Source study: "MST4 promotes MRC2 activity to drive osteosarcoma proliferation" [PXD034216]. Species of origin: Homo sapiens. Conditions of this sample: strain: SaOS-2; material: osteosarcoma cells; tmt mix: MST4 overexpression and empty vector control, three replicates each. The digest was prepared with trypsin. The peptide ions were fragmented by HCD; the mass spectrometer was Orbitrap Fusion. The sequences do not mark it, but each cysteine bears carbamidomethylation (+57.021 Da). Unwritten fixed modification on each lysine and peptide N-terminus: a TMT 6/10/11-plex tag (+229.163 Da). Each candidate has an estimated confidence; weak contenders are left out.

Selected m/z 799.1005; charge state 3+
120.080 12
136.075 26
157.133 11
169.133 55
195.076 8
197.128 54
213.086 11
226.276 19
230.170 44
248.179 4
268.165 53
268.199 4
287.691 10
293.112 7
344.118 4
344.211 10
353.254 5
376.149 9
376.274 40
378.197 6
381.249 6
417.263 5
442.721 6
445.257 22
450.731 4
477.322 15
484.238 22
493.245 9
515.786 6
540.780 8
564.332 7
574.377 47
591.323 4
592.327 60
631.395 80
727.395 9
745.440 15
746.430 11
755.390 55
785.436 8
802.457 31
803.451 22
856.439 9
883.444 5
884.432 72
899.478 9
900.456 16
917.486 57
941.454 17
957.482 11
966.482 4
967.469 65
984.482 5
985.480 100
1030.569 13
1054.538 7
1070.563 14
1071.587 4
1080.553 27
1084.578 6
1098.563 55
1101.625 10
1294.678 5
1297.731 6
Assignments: {"y1+": 376.27, "y2+": 477.32, "y3+": 574.38, "y3++": 287.69, "y4+": 631.40, "y5+": 745.44, "y6+": 802.46, "y7+": 917.49, "y8+": 1030.57, "y8++": 515.79, "y11+": 1297.73, "b1+": 344.21, "b2+": 445.26, "b3+": 592.33, "b4+": 755.39, "b5+": 884.43, "b6+": 985.48, "b7+": 1098.56, "b9+": 1294.68, "y6-NH3+": 785.44, "y7-H2O+": 899.48, "y7-NH3+": 900.46, "y7-NH3++": 450.73, "y9-NH3+": 1084.58, "b6-H2O+": 967.47, "b7-H2O+": 1080.55, "a2+": 417.26, "a3+": 564.33, "a4+": 727.40, "a5+": 856.44, "a6+": 957.48, "a7+": 1070.56, "int PV-CO": 169.13, "int PV": 197.13, "int PVA": 268.17, "int YE": 293.11, "int N[+0.9840]GNG": 344.12, "int LPVA": 381.25, "F immonium": 120.08, "Y immonium": 136.08, "whole tag": 230.17}
Possible peptides: {"NTFYETLPVAIN[+0.9840]GNGPTK": 0.80, "NTFYETLPVAINGN[+0.9840]GPTK": 0.20}
The fragments leave the site open.
Protein: Procollagen-lysine,2-oxoglutarate 5-dioxygenase 2 (PLOD2, O00469)
Position in protein: 242-259